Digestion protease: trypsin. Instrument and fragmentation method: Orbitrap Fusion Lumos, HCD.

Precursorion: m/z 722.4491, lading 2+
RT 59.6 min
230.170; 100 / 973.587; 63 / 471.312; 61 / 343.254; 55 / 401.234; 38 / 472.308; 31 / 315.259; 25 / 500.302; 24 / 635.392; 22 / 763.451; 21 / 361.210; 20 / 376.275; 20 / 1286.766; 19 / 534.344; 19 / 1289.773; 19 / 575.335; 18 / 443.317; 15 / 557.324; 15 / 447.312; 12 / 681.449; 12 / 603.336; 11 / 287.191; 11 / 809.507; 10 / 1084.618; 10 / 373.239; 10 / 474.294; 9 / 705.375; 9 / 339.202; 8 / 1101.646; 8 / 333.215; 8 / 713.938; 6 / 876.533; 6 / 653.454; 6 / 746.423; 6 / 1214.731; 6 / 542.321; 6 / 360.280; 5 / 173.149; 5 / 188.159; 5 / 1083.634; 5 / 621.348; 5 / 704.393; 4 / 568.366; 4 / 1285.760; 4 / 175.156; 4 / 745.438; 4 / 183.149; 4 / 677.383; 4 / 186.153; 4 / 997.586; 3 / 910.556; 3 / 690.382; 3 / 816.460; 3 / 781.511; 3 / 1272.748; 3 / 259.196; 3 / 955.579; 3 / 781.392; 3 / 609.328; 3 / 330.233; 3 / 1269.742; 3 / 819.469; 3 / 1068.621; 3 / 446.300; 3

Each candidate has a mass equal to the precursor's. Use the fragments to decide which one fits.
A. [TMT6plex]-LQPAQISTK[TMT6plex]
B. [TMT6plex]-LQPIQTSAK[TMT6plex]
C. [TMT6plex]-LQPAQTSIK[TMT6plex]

Answer: B, [TMT6plex]-LQPIQTSAK[TMT6plex]. Matched b and y ions: 8 for A, 16 for B and 8 for C.

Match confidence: 99%
Peak labels:
230.17 intact tag
315.26 a1
339.20 int. QPI
343.25 b1
376.28 y1
443.32 a2
447.31 y2
471.31 b2
534.34 y3
542.32 y8-H2O^2
568.37 b3
635.39 y4
653.45 a4
681.45 b4
713.94 p-NH3^2
745.44 y5-H2O
746.42 y5-NH3
763.45 y5
781.51 a5
809.51 b5
876.53 y6
910.56 b6
955.58 y7-H2O
973.59 y7
997.59 b7
1068.62 b8
1083.63 y8-H2O
1084.62 y8-NH3
1101.65 y8